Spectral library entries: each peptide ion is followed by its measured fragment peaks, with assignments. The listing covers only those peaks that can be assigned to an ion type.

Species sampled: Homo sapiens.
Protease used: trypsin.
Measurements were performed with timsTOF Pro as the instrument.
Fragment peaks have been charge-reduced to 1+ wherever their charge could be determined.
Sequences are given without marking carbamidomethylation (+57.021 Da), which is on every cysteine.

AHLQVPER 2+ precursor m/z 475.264
322.1864,14 b3+
384.1878,10 y3-NH3+
401.2145,13 y3+
450.2465,6 b4+
500.2839,18 y4+
549.3163,4 b5+
628.3422,55 y5+
741.4269,100 y6+
878.4843,22 y7+
Confidence: 0.99

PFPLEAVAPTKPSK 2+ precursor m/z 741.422
331.1963,10 y3+
342.1759,4 b3+
455.2682,9 b4+
510.2905,4 internal-PLEAV
657.3979,30 y6+
728.4339,44 y7+
825.4420,13 b8+
827.4924,7 y8+
898.5357,17 y9+
1140.6659,6 y11+
1237.7133,100 y12+
1384.7894,15 y13+
Confidence: 0.99